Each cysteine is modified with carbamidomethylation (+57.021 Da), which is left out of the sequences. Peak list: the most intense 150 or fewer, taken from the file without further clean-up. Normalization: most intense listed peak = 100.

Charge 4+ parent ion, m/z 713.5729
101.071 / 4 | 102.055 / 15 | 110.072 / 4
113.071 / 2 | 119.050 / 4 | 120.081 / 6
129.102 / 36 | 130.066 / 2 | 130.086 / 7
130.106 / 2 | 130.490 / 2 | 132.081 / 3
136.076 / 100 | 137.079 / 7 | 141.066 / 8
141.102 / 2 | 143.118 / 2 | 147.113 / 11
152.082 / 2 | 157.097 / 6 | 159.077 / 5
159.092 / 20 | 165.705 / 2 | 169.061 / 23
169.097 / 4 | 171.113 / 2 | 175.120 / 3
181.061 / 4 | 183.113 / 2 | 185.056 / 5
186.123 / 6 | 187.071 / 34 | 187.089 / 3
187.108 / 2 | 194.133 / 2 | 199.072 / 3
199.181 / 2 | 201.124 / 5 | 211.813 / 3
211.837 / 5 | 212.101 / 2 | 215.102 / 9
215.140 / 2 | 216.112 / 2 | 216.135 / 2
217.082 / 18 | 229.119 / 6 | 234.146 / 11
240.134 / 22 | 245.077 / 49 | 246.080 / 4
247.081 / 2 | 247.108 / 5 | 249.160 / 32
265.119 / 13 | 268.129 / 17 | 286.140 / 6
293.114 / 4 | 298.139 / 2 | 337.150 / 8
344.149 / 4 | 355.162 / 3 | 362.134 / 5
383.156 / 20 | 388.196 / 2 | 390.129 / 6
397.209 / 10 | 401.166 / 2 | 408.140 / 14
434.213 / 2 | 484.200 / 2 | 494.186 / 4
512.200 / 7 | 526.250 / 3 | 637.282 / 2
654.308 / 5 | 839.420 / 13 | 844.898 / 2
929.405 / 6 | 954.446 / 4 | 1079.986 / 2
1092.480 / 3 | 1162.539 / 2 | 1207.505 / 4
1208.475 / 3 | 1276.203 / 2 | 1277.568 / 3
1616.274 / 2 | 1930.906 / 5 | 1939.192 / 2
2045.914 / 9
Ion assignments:
- Imm-Y, 136.076
- internal-DE, 245.077
- y1-H2O, 129.102
- b2, 187.071
- b2-H2O, 169.061
- Imm-W, 159.092
- b4-H2O, 383.156
- internal-DE-CO, 217.082
- b3-H2O, 268.129
- a1, 102.055
- internal-DEY, 408.140
- y7, 839.420
- internal-EY-CO, 265.119
- y2, 234.146
- y1, 147.113
- y3, 397.209
- y17, 2045.914
- internal-VD, 215.102
- b5-H2O, 512.200
- y1-NH3, 130.086
- Imm-Y isotope, 137.079
- internal-ID, 229.119
- internal-GV, 157.097
- b3, 286.140
- internal-GK, 186.123
- internal-DEY-H2O, 390.129
- a2, 159.077
- internal-ID-CO, 201.124
- y5, 654.308
- y16, 1930.906
- internal-DE isotope, 246.080
- Imm-Q, 101.071
- internal-EY, 293.114
- y8, 954.446
- y4, 526.250
- y1-H2O isotope, 130.106
- b4, 401.166
- y5-NH3, 637.282
- y2-H2O, 216.135
- internal-VD-CO, 187.108
- internal-DE 2nd isotope, 247.081
Top candidate: EGVDEYIDGWGDRIEYDGKQEYSK
Assignment confidence: very high
Could also be: nothing close
Mods: none
Bond coverage: 12 of 23

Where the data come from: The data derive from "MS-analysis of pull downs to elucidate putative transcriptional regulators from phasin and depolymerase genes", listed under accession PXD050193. The sample analysed here came from Cupriavidus necator H16. The sample: strain: Re2058/pCB113 (derived from H16); material: promoter pull-down eluate from crude protein extract; medium: mineral salts medium with canola oil and urea; treatment: promoter DNA pull-down. enzyme=trypsin. Instrument: Q Exactive HF. The software merged each recognised isotope cluster into one peak at charge 1.